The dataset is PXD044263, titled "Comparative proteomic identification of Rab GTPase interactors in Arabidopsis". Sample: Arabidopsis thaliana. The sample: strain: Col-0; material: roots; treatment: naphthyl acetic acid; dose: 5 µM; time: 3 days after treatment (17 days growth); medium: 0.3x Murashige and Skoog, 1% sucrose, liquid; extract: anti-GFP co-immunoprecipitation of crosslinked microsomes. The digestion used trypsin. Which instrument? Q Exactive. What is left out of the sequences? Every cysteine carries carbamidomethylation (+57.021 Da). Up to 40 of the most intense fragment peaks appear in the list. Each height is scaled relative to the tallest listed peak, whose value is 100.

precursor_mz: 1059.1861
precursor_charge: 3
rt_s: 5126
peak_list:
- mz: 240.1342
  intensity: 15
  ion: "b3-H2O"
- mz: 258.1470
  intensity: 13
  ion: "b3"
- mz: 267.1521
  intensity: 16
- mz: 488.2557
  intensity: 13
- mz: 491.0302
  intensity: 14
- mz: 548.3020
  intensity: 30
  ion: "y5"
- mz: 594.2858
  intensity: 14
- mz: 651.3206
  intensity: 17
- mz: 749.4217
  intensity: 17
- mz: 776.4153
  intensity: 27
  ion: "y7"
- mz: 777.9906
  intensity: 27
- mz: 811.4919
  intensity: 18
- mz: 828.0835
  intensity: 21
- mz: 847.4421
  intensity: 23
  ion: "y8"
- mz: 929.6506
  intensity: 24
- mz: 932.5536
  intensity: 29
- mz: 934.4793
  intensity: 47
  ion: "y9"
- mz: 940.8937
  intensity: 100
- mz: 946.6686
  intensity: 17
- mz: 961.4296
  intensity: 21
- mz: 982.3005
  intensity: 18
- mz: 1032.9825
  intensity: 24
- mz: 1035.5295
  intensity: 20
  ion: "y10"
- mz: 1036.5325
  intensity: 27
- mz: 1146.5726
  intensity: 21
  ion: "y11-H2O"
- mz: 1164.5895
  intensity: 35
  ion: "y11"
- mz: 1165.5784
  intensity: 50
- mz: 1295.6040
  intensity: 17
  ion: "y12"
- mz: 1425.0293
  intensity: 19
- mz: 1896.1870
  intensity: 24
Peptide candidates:
#1 AVSVEEGKSLAESEGLFFMETSALDSTNVK (90%)
Modifications: none | Elemental formula: C137H219N33O51S | Error: +2.7 ppm | Backbone bonds with an ion: 8 of 29 | Observed mass: 3174.536 Da | Stretches of unproven order: A1-S3, V4-F18, L24-D25, S26-K30